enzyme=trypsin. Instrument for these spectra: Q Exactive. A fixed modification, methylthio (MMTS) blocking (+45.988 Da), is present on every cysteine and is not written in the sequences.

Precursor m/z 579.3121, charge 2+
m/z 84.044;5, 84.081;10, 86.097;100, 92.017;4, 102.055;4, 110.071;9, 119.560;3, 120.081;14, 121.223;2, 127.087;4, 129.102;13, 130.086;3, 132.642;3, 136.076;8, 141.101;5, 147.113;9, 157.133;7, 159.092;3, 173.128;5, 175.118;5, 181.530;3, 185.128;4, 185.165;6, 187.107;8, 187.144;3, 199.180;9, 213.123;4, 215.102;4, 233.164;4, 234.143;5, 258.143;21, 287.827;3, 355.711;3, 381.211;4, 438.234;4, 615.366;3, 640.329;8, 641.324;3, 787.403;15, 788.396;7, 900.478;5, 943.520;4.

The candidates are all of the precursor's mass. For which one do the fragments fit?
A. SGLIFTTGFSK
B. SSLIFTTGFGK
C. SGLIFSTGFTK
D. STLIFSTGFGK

A, peptide SGLIFTTGFSK. The matched b and y ions number 8 for A, 1 for B, 5 for C and 1 for D.

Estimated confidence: 0.99
Fragment assignments: 84.081 imm(K-17) | 86.097 imm(L/I) | 120.081 imm(F) | 129.102 y1-18 | 130.086 y1-17 | 147.113 y1 | 234.143 y2 | 258.143 b3 | 381.211 y3 | 438.234 y4 | 640.329 y6 | 787.403 y7 | 900.478 y8